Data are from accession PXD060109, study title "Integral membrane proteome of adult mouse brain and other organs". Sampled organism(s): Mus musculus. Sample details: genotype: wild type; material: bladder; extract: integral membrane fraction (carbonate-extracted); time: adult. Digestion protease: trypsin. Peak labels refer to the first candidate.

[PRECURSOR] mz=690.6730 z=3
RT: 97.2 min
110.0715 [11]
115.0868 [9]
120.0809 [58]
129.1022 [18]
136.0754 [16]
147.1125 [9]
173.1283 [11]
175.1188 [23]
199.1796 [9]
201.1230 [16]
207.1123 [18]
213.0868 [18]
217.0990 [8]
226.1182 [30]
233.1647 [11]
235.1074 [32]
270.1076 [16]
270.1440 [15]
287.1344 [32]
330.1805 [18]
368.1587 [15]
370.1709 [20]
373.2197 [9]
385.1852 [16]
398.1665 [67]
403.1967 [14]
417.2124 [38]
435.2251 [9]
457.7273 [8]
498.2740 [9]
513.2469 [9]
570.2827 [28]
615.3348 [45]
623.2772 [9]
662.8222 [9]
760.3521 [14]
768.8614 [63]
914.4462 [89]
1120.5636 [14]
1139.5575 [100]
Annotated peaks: 110.0715: imm H; 120.0809: imm F; 173.1283: SI-CO internal; 175.1188: y_1; 201.1230: SI internal; 207.1123: a_2; 213.0868: PD internal; 217.0990: b_2-H2O; 226.1182: QP internal; 235.1074: b_2; 270.1076: PDG internal; 330.1805: b_3-H2O; 398.1665: PDGQ internal; 417.2124: b_4-H2O; 435.2251: b_4; 457.7273: y_8^2+; 513.2469: y_9-NH3^2+; 570.2827: y_10^2+; 615.3348: y_5; 623.2772: PDGQPQ internal; 662.8222: y_12^2+; 760.3521: y_14-NH3^2+; 768.8614: y_14^2+; 914.4462: y_8; 1139.5575: y_10
Top candidate: FSISVPDGQPQPSDHGVFR
Match confidence: 90%
Modified residues: none | Theoretical neutral mass: 2068.9967 Da | Mass error: +0.3 ppm | Bond coverage: 8 of 18 | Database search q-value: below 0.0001 | Protein match: Cytochrome P450 (Cyp2d22, Q9JKY7) | Precursor neutral mass: 2068.997 Da